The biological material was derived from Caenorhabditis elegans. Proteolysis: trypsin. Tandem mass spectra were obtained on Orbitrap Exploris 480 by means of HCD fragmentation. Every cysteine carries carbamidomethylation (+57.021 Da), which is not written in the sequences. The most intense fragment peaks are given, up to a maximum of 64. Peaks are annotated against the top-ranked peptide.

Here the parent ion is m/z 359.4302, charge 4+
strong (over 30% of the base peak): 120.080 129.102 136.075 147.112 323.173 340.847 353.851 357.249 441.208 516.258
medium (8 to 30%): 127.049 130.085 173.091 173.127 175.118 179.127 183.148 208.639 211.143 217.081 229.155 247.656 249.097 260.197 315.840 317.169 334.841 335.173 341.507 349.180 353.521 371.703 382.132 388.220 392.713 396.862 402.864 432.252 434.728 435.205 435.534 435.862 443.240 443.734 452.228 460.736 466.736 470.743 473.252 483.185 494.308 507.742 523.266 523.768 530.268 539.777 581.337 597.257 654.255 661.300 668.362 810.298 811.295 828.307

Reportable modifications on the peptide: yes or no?
Negative.

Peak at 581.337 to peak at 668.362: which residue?
The gap is 87.025, which matches serine (S), residue mass 87.032.

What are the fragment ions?
- y_1-H2O, 129.102
- y_1-NH3, 130.085
- y_1, 147.112
- y_3++, 179.127
- y_4++, 247.656
- y_2, 260.197
- y_3, 357.249
- internal DEH, 382.132
- y_11+++, 402.864
- y_12+++, 441.208
- y_9++, 470.743
- y_4, 494.308
- y_10-H2O++, 530.268
- y_5, 581.337
- y_12++, 661.300
- y_6, 668.362

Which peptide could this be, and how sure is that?
IDEHGTNSSHPLK - 99%

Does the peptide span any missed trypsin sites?
None.

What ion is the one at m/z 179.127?
The ion y_3++ accounts for m/z 179.127: the last 3 residues (PLK), charge 2+.

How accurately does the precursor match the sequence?
Expected m/z 359.4298; deviation +1.2 ppm.

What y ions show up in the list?
y1, y2, y3, y4, y5, y6, y9, y11 and y12.